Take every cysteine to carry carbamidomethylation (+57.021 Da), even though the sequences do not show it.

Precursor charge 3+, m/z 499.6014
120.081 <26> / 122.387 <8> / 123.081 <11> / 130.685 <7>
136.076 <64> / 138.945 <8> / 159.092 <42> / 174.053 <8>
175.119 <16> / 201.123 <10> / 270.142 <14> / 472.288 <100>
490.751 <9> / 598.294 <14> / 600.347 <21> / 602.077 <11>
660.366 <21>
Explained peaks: 175.12 [y1 +R]; 472.29 [y4 +PTV]; 600.35 [y5 +Q]; 201.12 [b2 +IS]; 270.14 [b3-H2O]; 120.08 [F immonium]; 136.08 [Y immonium]; 159.09 [W immonium]
Call: ISSIYFWQPTVR
Match probability: 90%
Mods: none
Elemental formula: C72H105N17O18
Mass error: +0.0 ppm
Share of listed intensity explained: 75%
Source protein: Zinc protease (SAMN05444388_1068, A0A1M5PRW3)
Position in protein: 334-345
Protein's organism: Flavobacterium johnsoniae
Measured neutral mass: 1495.782 Da
Order not shown by the fragments: I1-S2, S3-W7, P9-V11

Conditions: The sample originates from Flavobacterium johnsoniae. Sample conditions: strain: CJ1827 (streptomycin-resistant derivative of ATCC 17061); material: cell lysate; medium: Casitone Yeast Extract (CYE); extract: anti-GFP co-immunoprecipitation after DSSO cross-linking. The protease here was trypsin. MS used: Q Exactive Plus. These are deconvoluted peaks, so an ion of higher charge, the precursor included, can appear at its 1+ m/z.